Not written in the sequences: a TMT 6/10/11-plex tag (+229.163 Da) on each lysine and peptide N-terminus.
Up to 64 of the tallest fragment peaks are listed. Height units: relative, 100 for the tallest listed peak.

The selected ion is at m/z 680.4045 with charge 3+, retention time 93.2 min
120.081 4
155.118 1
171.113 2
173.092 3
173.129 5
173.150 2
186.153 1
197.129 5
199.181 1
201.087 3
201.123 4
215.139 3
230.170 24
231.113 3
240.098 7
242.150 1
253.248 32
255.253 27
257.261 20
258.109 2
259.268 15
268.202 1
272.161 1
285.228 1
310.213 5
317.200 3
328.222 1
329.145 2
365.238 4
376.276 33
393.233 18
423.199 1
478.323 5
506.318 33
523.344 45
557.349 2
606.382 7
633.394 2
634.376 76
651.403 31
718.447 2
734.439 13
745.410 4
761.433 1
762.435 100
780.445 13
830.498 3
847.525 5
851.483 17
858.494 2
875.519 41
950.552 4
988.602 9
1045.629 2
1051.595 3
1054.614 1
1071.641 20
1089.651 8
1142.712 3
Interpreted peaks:
imm(F) 120.081
VA internal 171.113
AE-CO internal 173.092
TV-CO internal 173.129
LT-H2O internal 197.129
AE internal 201.087
TV internal 201.123
LT internal 215.139
tag ion 230.170
EQ-H2O internal 240.098
LQ internal 242.150
EQ internal 258.109
TVA internal 272.161
LLT-H2O internal 310.213
LLT internal 328.222
AEQ internal 329.145
a1 365.238
y1 376.276
b1 393.233
a2 478.323
b2 506.318
y2 523.344
a3 606.382
y3-H2O 633.394
b3 634.376
y3 651.403
a4 734.439
b4-NH3 745.410
b4 762.435
y4 780.445
a5 847.525
y5 851.483
b5-NH3 858.494
b5 875.519
y6 950.552
b6 988.602
y7 1051.595
b7-H2O 1071.641
b7 1089.651
First choice: YLQQLLTVAEQFK, 99%
PTMs: only the fixed ones; Formula: C90[13C]8H157N19[15N]2O25; Theoretical neutral mass: 2038.1869 Da; Explained intensity: 82%; Protein: protein disulfide-isomerase (KIW84_020884, A0A9D4Y8K6); Location: 312-324; Measured neutral mass: 2038.192 Da; Order not fixed by the main ion series: none

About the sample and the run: The sample under study is from Lathyrus oleraceus subsp. oleraceus. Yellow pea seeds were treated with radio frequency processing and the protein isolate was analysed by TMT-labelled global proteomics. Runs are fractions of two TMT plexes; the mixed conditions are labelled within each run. Conditions of this sample: material: seed protein isolate. Protein digestion was performed with trypsin. Instrument used: Q Exactive.